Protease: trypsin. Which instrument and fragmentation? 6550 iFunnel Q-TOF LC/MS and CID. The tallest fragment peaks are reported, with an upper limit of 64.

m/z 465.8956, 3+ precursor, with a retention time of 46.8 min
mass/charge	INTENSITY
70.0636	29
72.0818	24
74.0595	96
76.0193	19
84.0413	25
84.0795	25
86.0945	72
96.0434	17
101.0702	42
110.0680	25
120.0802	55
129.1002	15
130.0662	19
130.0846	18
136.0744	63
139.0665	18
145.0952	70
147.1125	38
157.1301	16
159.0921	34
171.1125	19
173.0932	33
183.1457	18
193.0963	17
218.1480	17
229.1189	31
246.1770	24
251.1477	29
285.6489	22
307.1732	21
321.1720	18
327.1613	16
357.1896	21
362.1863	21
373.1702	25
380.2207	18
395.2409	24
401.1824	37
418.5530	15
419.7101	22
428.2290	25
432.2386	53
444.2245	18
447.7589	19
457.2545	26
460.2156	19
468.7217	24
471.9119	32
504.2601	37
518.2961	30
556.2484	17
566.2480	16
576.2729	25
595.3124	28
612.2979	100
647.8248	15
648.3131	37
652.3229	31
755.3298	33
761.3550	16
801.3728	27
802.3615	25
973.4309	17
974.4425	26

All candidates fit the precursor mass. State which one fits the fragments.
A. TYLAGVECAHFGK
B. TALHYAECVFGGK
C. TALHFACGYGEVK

TALHFACGYGEVK, option C. b and y ions matched to peaks: 3 for A, 6 for B and 14 for C.

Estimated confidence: 99%
Interpreted peaks:
147.11	y1
74.06	y1^2+
246.18	y2
432.24	y4
595.31	y5
652.32	y6
755.33	y7
973.43	y9
612.30	y11^2+
647.82	y12^2+
173.09	b2
285.65	b5^2+
321.17	b6^2+
801.37	b8
401.18	b8^2+
129.10	y1-H2O
130.08	y1-NH3
145.10	a2
460.22	precursor-NH3^3+
229.12	internal EV
251.15	internal LH
72.08	Imm-V
84.08	Imm-K-NH3
86.09	Imm-L/I
110.07	Imm-H
120.08	Imm-F
136.07	Imm-Y